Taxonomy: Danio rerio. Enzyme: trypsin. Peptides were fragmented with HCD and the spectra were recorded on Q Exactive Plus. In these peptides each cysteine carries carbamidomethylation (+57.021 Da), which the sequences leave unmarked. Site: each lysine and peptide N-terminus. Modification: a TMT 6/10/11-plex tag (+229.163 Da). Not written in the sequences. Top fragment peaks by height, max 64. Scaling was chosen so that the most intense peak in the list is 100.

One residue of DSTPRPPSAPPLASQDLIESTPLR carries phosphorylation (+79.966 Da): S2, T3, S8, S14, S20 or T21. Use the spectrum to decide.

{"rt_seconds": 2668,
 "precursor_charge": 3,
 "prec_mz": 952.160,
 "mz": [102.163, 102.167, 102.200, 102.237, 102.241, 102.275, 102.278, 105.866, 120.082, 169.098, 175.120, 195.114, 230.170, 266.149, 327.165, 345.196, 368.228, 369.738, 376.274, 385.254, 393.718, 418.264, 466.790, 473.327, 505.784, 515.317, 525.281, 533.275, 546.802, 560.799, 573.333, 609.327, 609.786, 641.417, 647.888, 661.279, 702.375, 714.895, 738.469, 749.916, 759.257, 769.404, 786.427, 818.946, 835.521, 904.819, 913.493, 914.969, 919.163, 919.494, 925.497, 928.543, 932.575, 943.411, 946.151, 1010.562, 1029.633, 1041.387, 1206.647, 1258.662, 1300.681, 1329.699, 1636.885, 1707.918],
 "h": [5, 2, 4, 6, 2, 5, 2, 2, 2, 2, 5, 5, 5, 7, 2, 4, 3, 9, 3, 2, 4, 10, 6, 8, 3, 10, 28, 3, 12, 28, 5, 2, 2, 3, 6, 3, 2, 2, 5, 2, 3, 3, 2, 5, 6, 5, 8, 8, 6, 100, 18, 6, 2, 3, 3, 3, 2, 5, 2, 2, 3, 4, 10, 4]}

The residue carrying it is S8: DSTPRPPS[+79.9663]APPLASQDLIESTPLR. On the basis of b5^2+ at 393.718, b3 at 533.275 and b5 at 786.427, the site that fits is S8, not T3. For b5^2+ at 393.718, b3 at 533.275 and b5 at 786.427, S8 gives a match and placement on S2 gives none. It is S8, and not S14, that fits y15^2+ at 818.946, y15 at 1636.885 and y16 at 1707.918.

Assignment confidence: 99%
Peak assignments: 919.494 = p-H3PO4^3+, 560.799 = b9-H3PO4^2+, 525.281 = b8-H3PO4^2+, 1636.885 = y15, 914.969 = b16-H3PO4^2+, 266.149 = internal APP, 928.543 = y8, 573.333 = y5, 195.114 = internal PP, 175.120 = y1, 818.946 = y15^2+, 230.170 = whole tag, 345.196 = b1, 393.718 = b5^2+, 1707.918 = y16, 1329.699 = y12, 946.151 = p-H2O^3+, 368.228 = y3-NH3, 533.275 = b3, 769.404 = b5-NH3, 786.427 = b5, 385.254 = y3, 609.786 = b9^2+, 1206.647 = y23-H3PO4^2+, 1258.662 = y11, 749.916 = b13-H3PO4^2+, 702.375 = y6, 609.327 = b10-H3PO4^2+, 169.098 = internal AP